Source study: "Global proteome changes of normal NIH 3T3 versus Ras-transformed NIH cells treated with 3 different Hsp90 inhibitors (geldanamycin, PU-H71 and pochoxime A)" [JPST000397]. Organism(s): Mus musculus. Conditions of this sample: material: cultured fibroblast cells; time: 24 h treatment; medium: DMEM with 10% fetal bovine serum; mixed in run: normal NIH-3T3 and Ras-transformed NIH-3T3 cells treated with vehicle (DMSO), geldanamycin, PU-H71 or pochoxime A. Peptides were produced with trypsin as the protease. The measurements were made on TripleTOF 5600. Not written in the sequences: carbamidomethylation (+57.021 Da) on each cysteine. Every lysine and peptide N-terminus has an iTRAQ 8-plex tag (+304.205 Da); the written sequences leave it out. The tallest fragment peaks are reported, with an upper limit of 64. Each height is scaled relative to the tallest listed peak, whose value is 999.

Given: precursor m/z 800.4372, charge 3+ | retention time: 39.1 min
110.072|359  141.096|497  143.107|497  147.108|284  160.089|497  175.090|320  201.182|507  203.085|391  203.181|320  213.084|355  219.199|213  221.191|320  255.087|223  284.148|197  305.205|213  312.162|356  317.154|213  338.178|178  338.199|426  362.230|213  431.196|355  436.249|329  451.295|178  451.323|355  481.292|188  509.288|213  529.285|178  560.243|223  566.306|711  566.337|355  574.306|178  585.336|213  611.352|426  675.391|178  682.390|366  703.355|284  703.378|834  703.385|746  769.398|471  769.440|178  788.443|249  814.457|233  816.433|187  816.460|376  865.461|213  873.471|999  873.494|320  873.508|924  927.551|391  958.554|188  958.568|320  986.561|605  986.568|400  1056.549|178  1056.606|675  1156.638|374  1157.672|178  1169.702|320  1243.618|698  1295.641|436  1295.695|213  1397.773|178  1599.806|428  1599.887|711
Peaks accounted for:
451.323: y1
611.352: y2
682.390: y3
1243.618: y8
362.230: b1
703.385: b4
816.460: b5
873.494: b6
986.568: b7
675.391: a4
110.072: imm H
Peptide candidates:
#1 GFGHIGIAVPDVYSACK [0.99]
Modified residues: only the fixed ones
Error: -1.3 ppm
Backbone bonds with an ion: 9 of 16
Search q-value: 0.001
Protein match: Lactoylglutathione lyase (Glo1, Q9CPU0)
Residues: 124-140
Species: Mus musculus
Observed mass: 2398.290 Da
Order taken from the database: F2-H4, A8-V9, P10-S14